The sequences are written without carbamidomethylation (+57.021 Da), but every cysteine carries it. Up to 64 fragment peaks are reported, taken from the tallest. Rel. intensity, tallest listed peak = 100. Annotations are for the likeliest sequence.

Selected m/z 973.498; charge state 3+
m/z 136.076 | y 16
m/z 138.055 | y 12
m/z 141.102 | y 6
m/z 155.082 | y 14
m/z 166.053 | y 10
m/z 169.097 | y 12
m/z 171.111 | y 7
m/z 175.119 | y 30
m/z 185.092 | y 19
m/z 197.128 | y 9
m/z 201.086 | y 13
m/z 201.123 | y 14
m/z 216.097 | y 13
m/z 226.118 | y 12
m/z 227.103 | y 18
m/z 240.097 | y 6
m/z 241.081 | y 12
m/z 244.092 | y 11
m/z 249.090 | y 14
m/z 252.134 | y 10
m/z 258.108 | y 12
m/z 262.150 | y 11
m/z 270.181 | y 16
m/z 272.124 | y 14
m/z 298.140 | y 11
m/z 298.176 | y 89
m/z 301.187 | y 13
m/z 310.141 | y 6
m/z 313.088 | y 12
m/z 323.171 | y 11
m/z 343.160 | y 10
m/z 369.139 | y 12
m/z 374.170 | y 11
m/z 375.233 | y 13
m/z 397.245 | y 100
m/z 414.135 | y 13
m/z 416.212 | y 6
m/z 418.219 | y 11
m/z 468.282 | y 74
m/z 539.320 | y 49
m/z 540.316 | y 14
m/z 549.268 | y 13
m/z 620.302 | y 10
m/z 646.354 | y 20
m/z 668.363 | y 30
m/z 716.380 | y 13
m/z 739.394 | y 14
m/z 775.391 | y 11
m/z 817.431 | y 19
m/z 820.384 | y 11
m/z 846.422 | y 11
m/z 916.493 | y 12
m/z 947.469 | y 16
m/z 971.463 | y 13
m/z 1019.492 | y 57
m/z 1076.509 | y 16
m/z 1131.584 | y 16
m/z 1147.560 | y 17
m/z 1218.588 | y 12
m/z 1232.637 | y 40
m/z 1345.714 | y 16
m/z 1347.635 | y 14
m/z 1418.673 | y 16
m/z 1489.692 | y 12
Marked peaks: {"y1": 175.119, "y2": 262.150, "y3": 375.233, "y6": 646.354, "y7": 775.391, "y8": 846.422, "y9": 947.469, "y10": 1076.509, "y11": 1147.560, "y12": 1218.588, "y13": 1347.635, "y14": 1418.673, "y15": 1489.692, "y21^2": 1019.492, "b2": 185.092, "b3": 298.176, "b4": 397.245, "b5": 468.282, "b6": 539.320, "b7": 668.363, "b8": 739.394, "a3": 270.181, "int AP-CO": 141.102, "int PG": 155.082, "int AP": 169.097, "int VA": 171.111, "int AE": 201.086, "int LS": 201.123, "int GPA": 226.118, "int PPG": 252.134, "int AAE": 272.124, "int PAE": 298.140, "int APPG": 323.171, "int AAEA": 343.160, "int PPGPAE": 549.268}
Putative IDs:
* [+42.0106]-AALVAAEAAAPPGPAEAAEAAETAEAAELSR (confidence 99%)
Mods: acetylation on the N-terminus
Molecular formula: C124H200N34O47
Calculated monoisotopic mass: 2917.4305 Da
Cleavages seen: 21 of 30
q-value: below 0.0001
Source protein: Dynein axonemal assembly factor 5 (DNAAF5, A0ABI7W9I7)
Location: 2-32
Protein's organism: Felis catus
Neutral mass: 2917.472 Da
Probable co-eluting peptide: EEQSQITSQVTGQIGWR (2+), giving y3 418.219, y6 716.380, y7 817.431, y8 916.493, y10 1131.584, y11 1232.637, y12 1345.714

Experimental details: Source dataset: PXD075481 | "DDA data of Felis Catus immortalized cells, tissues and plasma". Source species: Felis catus. Recorded for this sample: material: brain tissue; health: healthy. Proteins were proteolysed with trypsin. Fragment spectra were generated by HCD and measured on Q Exactive HF.